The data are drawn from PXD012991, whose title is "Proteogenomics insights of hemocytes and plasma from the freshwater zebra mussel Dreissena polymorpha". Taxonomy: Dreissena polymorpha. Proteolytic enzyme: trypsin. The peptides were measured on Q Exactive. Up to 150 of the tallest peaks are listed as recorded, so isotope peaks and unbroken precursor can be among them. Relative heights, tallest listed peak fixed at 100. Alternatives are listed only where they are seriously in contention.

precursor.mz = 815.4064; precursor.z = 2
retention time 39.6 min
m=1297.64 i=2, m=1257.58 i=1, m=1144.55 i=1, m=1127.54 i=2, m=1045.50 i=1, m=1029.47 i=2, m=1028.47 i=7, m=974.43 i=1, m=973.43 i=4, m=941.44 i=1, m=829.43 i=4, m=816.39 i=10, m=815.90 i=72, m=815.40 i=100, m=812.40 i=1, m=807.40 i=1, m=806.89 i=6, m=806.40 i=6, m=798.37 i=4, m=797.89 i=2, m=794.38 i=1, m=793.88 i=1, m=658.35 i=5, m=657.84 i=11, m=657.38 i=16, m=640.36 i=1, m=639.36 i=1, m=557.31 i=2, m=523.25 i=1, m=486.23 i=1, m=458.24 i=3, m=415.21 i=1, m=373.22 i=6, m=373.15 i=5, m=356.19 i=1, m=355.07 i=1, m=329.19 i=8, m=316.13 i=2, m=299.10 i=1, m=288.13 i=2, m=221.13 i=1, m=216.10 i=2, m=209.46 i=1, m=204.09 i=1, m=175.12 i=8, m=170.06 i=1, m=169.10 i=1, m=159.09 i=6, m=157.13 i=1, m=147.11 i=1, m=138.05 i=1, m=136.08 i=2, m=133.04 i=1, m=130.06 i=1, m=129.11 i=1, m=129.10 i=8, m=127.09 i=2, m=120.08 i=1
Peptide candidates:
- WEGLVSEGDQRPTR 99%
Modifications: none
Theoretical neutral mass: 1628.7907 Da
Precursor error: +4.6 ppm
Share of listed intensity explained: 83%
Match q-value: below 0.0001
Taxon: Dreissena polymorpha
Neutral mass: 1628.798 Da
Marked peaks:
175.12	y1
373.22	y3
657.38	y5
829.43	y7
415.21	y7^2
1045.50	y9
523.25	y9^2
657.84	y12^2
316.13	b2
373.15	b3
486.23	b4
973.43	b9
1257.58	b11
356.19	y3-17
639.36	y5-18
812.40	y7-17
941.44	y8-17
1028.47	y9-17
1127.54	y10-17
1297.64	y12-17
288.13	a2
458.24	a4
806.40	prec-18^2
806.89	prec-17^2
815.40	prec^2
159.09	Imm-W
640.36	y5-18 M+1
658.35	y12^2 M+1
807.40	prec-17^2 M+1
815.90	prec^2 M+1
974.43	b9 M+1
1029.47	y9-17 M+1